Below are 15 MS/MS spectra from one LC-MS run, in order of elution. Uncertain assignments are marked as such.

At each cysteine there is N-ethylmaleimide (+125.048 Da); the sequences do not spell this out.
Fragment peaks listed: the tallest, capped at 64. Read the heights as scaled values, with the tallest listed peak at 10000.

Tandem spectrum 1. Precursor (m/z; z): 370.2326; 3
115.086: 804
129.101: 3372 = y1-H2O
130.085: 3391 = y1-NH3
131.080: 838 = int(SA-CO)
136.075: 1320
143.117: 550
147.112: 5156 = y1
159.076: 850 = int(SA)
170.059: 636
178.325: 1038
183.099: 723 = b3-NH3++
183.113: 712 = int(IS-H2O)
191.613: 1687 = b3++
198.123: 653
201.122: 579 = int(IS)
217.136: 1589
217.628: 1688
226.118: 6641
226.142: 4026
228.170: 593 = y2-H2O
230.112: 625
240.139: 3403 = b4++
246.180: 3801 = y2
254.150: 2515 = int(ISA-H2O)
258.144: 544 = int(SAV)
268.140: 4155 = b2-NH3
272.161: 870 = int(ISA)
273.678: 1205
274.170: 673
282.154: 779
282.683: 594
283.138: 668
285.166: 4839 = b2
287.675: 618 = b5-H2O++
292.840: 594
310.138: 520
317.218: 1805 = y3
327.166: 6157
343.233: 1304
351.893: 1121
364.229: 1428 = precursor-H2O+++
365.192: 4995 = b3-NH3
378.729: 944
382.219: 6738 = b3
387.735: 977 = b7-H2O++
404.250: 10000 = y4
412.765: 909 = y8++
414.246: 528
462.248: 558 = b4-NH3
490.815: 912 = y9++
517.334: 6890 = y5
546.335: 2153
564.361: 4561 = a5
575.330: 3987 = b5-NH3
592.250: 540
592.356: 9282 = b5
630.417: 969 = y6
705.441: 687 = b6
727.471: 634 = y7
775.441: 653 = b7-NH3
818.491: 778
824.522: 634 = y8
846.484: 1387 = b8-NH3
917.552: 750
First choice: QRPPLISAVK
Match confidence: very high
PTMs: none; Elemental formula: C50H89N15O13; Theoretical neutral mass: 1107.6764 Da; Neutral mass: 1107.676 Da

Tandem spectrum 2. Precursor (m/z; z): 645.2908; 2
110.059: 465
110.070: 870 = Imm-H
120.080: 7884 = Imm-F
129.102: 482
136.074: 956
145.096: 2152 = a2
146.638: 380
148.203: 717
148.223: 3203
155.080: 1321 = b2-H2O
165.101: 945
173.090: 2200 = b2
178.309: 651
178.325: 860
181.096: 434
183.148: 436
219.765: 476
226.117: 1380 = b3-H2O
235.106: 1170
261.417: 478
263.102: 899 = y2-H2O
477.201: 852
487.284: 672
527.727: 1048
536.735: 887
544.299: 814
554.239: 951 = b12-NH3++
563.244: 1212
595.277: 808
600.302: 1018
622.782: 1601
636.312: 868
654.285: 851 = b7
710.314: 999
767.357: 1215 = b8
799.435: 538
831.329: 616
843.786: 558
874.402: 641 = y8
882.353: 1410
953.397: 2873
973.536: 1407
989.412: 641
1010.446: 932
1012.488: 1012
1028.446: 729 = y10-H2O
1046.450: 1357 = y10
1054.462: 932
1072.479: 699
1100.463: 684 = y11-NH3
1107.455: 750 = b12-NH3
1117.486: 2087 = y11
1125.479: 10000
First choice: ATAGDTHLGGQDF
Match confidence: high
PTMs: none; Elemental formula: C54H80N16O21; Theoretical neutral mass: 1288.5684 Da; Neutral mass: 1288.567 Da

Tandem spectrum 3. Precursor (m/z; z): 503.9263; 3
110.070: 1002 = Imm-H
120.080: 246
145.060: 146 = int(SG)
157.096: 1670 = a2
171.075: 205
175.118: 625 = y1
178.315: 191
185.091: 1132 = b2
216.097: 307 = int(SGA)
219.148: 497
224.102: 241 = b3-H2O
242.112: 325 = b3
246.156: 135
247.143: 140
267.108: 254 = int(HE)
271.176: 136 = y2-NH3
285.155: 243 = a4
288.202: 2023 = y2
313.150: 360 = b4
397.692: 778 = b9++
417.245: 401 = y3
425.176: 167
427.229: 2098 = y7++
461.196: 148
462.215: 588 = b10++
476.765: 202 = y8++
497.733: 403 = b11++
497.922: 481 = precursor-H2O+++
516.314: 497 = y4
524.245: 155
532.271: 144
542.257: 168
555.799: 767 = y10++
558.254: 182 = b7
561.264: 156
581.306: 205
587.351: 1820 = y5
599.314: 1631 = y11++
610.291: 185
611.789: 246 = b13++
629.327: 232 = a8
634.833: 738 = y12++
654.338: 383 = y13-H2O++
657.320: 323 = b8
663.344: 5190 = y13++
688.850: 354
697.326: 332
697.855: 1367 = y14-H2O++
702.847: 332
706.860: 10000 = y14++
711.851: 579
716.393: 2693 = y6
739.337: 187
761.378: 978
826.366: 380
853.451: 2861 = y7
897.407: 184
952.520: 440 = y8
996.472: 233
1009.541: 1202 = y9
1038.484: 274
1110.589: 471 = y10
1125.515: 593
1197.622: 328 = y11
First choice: PSGASTGVHEAVELR
Match confidence: very high
PTMs: none; Elemental formula: C63H104N20O23; Theoretical neutral mass: 1508.7583 Da; Neutral mass: 1508.757 Da

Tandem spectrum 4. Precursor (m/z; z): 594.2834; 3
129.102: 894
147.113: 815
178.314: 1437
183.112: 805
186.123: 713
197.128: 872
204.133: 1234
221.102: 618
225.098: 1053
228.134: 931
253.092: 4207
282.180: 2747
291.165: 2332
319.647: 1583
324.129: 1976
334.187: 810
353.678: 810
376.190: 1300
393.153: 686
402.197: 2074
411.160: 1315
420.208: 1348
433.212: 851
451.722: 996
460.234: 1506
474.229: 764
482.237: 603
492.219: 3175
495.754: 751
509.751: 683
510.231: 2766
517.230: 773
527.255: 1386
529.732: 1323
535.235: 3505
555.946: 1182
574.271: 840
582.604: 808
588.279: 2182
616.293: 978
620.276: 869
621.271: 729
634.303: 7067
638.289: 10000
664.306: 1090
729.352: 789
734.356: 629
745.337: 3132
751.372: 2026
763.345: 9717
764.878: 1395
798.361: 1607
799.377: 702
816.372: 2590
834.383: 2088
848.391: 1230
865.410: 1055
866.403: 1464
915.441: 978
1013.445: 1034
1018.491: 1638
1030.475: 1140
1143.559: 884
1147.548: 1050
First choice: none found
Neutral mass: 1779.828 Da

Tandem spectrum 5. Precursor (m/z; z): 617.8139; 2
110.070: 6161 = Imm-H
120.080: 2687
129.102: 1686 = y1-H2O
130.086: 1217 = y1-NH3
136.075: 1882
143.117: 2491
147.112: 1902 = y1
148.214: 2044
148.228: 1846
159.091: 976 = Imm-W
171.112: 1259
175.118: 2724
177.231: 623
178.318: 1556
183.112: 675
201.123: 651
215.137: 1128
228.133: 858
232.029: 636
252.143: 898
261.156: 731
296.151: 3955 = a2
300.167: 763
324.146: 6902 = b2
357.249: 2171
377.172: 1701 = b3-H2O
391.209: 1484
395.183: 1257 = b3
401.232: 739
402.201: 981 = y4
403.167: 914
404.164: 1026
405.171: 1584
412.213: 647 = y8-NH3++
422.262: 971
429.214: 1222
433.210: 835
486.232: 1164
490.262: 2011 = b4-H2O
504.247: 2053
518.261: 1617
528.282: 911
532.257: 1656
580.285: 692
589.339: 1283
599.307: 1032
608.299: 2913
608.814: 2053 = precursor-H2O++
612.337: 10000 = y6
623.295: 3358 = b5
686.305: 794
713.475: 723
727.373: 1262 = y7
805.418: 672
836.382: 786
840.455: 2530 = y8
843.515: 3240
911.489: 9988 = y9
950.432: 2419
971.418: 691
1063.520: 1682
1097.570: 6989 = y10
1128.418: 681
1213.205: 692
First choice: HWALDPIDGT(-18.01)K
Match confidence: low
Runners-up: HWALDPID(-18.01)GTK (low)
Positional isomers that this scan does not fully resolve.
Neutral mass: 1233.613 Da

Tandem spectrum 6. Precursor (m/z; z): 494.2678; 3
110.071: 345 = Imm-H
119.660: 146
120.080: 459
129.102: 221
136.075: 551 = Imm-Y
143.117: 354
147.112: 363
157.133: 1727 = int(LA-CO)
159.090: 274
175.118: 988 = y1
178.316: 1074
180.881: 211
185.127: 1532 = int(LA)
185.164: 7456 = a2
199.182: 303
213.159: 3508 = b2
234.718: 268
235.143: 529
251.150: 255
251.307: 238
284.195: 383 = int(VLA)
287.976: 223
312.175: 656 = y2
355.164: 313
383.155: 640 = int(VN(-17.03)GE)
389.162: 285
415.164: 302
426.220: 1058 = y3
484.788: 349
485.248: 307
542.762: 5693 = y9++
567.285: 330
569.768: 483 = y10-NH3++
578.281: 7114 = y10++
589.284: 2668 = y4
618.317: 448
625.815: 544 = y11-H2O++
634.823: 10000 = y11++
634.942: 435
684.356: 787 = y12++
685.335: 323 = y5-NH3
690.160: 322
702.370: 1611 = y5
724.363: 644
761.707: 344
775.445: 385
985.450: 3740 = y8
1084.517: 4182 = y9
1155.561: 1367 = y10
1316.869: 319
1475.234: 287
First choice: LVLAVN(-17.03)GEIYNHR
Match confidence: moderate
Neutral mass: 1479.782 Da

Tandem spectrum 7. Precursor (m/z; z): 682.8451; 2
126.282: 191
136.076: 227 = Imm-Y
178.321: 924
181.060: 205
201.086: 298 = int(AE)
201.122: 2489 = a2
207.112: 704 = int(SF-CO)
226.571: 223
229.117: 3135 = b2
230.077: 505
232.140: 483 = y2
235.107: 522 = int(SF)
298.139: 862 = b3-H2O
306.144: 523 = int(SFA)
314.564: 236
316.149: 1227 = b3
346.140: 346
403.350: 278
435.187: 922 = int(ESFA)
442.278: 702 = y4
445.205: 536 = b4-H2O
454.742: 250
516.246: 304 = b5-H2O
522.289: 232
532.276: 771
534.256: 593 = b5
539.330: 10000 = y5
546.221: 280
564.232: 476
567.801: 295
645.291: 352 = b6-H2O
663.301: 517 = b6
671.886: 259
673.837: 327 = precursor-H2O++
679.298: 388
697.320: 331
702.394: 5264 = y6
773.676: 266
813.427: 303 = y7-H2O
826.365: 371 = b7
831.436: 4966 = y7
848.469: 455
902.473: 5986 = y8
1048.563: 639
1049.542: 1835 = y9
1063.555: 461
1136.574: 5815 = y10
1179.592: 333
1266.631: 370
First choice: VESFAEYPPLGR
Match confidence: very high
PTMs: none; Elemental formula: C63H93N15O19; Theoretical neutral mass: 1363.6772 Da; Neutral mass: 1363.676 Da

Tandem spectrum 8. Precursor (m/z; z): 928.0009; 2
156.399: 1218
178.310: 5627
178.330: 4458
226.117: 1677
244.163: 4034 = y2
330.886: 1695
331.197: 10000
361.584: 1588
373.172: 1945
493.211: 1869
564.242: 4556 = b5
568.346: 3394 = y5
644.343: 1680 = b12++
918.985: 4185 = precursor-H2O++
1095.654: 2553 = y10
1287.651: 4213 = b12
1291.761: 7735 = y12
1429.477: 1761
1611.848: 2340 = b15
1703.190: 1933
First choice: APEEHPVLLTEAPINPK
Match confidence: low
Runners-up: APEEHPVLLTEAPLNPK (low)
Leucine and isoleucine cannot be told apart here.
Neutral mass: 1853.987 Da

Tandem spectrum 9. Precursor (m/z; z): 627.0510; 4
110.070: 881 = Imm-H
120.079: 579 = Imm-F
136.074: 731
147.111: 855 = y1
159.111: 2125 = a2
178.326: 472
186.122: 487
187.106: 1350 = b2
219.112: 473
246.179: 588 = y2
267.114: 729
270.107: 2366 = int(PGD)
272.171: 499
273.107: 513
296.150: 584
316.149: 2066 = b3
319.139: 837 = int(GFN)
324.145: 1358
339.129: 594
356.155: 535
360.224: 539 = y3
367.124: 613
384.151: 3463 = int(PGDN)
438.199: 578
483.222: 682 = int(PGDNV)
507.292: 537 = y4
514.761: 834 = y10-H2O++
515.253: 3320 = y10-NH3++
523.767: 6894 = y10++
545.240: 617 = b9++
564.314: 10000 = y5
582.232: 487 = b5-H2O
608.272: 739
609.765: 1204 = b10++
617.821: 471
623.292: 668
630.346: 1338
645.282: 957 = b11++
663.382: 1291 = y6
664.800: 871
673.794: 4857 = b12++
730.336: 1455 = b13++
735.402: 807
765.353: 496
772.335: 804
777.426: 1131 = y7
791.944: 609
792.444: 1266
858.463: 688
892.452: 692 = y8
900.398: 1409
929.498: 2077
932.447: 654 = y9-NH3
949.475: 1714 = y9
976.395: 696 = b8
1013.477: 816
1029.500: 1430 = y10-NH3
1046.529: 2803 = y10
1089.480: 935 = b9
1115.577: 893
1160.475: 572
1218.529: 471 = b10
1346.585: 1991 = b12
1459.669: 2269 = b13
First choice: SVEM(+15.99)HHE(-18.01)QLEAGLPGDNVGFNVK
Match confidence: low
Runners-up: SVE(-18.01)M(+15.99)HHEQLEAGLPGDNVGFNVK (very low); SVE(-18.01)MH(+15.99)HEQLEAGLPGDNVGFNVK (very low)
Positional isomers that this scan does not fully resolve.
Neutral mass: 2504.175 Da

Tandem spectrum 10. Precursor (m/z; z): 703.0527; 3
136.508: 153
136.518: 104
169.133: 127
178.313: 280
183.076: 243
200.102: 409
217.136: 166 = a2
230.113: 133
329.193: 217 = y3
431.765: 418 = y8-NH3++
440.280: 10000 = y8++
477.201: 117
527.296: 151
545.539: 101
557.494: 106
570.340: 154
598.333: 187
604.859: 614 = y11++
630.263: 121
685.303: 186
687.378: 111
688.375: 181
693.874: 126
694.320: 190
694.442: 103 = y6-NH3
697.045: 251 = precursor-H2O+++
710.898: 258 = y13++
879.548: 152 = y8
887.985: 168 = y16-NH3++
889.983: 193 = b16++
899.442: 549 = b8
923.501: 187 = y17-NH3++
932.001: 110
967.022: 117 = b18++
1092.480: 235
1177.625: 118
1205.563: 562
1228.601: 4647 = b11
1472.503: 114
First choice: LMATNRPDTLDPALLRPGR
Match confidence: high
PTMs: none; Elemental formula: C90H155N29O27S; Theoretical neutral mass: 2106.1368 Da; Neutral mass: 2106.136 Da

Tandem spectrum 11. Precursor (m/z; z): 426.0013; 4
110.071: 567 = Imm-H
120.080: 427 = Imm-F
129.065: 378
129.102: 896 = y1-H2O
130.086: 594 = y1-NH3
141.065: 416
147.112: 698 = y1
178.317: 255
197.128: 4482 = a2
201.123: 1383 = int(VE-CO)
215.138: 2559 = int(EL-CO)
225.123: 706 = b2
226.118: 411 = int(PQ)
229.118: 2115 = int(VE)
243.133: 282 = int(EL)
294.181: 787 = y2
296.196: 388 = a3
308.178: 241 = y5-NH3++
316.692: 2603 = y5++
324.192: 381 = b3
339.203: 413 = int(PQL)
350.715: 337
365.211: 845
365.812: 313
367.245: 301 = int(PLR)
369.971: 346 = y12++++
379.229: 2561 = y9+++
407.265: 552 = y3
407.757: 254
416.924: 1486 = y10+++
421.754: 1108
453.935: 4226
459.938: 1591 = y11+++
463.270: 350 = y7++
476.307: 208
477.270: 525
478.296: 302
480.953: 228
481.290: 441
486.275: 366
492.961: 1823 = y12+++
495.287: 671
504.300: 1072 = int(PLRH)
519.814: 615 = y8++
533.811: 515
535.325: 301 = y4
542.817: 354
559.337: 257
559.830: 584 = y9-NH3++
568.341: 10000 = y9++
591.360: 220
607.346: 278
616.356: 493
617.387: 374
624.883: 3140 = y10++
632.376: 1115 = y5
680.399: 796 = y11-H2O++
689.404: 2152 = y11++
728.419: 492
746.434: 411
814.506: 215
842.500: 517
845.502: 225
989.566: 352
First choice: (-18.01)-ELVELPLRHPQLFK
Match confidence: moderate
Neutral mass: 1699.976 Da

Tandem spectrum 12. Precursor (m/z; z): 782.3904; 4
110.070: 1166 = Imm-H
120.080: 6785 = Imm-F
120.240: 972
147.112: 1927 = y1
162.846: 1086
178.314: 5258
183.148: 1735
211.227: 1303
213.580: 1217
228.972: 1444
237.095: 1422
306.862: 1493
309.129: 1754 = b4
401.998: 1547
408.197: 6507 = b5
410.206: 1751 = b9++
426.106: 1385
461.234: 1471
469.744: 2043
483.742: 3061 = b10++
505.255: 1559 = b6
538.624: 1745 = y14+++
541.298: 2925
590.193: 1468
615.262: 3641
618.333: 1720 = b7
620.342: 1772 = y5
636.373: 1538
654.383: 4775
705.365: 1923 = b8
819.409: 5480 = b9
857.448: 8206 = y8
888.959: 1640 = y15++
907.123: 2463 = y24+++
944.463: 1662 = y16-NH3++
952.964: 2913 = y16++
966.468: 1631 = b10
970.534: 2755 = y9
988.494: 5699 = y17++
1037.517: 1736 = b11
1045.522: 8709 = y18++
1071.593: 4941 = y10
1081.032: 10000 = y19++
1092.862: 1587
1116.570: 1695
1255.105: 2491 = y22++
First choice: GGHGVPISNFANAQYYHEITIGT(-18.01)PPQTFK
Match confidence: moderate
Runners-up: GGHGVPISNFANAQYYHEITIGTPPQT(-18.01)FK (very low)
Positional isomers that this scan does not fully resolve.
Neutral mass: 3125.532 Da

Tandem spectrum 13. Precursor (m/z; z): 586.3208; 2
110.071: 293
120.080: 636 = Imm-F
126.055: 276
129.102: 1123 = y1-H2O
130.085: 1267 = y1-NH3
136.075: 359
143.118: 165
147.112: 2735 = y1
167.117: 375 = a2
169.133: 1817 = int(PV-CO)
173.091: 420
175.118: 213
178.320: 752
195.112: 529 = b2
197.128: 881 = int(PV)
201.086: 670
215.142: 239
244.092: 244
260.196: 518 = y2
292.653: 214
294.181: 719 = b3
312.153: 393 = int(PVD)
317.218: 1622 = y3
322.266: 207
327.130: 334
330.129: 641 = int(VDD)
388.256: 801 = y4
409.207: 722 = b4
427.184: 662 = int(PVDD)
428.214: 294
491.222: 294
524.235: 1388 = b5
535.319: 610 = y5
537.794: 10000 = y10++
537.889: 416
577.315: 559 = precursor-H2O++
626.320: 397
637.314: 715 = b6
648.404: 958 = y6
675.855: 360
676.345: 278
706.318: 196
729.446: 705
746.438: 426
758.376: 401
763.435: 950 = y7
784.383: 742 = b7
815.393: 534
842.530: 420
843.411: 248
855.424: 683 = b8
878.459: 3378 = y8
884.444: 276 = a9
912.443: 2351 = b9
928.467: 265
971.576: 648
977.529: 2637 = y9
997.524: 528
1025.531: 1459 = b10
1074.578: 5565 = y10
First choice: PPVDDIFAGIK
Match confidence: very high
PTMs: none; Elemental formula: C55H86N12O16; Theoretical neutral mass: 1170.6285 Da; Neutral mass: 1170.627 Da

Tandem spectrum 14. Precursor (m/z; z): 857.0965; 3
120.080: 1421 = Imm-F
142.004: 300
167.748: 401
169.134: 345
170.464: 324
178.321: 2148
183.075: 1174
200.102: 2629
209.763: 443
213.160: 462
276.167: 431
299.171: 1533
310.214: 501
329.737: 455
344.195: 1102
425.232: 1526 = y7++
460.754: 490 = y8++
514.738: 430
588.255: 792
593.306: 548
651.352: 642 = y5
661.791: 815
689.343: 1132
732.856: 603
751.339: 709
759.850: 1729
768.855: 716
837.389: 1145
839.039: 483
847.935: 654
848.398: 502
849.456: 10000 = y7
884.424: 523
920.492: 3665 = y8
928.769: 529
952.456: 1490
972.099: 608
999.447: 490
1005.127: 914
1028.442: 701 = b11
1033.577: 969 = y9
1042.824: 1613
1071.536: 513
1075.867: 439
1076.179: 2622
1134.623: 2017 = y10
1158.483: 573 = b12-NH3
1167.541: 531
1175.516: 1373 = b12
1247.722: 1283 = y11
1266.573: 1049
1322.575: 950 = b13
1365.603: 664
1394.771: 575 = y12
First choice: ANSGPNTNGSQFFITLAPTPHLER
Match confidence: high
PTMs: none; Elemental formula: C113H173N33O36; Theoretical neutral mass: 2568.2721 Da; Neutral mass: 2568.268 Da

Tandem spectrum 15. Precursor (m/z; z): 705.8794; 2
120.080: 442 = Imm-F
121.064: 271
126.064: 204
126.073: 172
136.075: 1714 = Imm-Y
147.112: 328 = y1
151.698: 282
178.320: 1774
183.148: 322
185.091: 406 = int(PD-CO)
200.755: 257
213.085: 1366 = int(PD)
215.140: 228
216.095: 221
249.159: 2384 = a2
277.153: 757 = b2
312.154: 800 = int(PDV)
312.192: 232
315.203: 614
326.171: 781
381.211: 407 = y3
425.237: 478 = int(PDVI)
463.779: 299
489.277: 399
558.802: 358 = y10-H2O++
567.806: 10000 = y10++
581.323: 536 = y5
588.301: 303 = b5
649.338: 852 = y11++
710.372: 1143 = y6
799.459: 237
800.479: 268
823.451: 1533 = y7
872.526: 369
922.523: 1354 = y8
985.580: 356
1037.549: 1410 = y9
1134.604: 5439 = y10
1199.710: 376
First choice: LYPDVIESISFK
Match confidence: very high
PTMs: none; Elemental formula: C67H103N13O20; Theoretical neutral mass: 1409.7442 Da; Neutral mass: 1409.744 Da

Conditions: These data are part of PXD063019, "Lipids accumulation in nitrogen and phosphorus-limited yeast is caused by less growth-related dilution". Species listed for the study: Yarrowia lipolytica and Rhodotorula toruloides. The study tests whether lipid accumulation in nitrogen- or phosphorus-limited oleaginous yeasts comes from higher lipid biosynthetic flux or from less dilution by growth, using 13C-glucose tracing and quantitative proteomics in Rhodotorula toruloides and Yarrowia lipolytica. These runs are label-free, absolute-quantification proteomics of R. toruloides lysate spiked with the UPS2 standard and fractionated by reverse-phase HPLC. Conditions of this sample: strain: IFO0880; material: cells; method: label-free data-dependent acquisition, Orbitrap Fusion Lumos. Cleaved with trypsin. MS2 fragmentation method: HCD.